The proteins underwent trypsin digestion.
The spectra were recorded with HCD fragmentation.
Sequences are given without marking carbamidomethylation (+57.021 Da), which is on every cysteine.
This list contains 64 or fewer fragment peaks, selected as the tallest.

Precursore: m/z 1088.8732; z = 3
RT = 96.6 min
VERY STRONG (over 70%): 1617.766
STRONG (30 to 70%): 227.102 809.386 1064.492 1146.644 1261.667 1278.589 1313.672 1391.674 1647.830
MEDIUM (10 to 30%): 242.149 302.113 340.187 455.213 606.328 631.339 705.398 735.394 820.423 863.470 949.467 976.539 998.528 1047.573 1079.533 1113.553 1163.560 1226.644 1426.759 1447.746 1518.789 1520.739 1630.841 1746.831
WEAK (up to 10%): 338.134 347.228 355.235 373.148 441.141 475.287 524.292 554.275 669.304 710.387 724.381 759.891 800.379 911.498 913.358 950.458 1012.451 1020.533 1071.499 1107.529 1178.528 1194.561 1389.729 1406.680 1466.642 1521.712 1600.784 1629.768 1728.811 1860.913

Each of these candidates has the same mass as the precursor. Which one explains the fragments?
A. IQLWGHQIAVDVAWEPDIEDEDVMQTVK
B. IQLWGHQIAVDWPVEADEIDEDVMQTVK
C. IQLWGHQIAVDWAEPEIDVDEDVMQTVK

The answer is C. Tally of matched b and y ions: 16 for A, 18 for B and 27 for C.

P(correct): 99%
Explained peaks:
  1617.766 y(14)
  1647.830 b(14)
  1278.589 y(11)
  1261.667 b(11)
  809.386 y(14)^2
  1064.492 y(9)
  227.102 internal EP
  1146.644 b(10)
  1391.674 y(12)
  1163.560 y(10)
  976.539 b(8)
  1047.573 b(9)
  455.213 internal PEID
  1518.789 b(13)
  949.467 y(8)
  606.328 y(5)
  242.149 b(2)
  1447.746 b(12)
  631.339 b(11)^2
  1746.831 y(15)
  340.187 internal PEI
  705.398 y(6)
  302.113 internal DW
  820.423 y(7)
  735.394 b(6)
  347.228 y(3)
  475.287 y(4)
  759.891 b(13)^2
  373.148 internal DWA
  724.381 b(12)^2
  524.292 b(9)^2
  1728.811 y(15)-18
  355.235 b(3)
  800.379 y(14)-18^2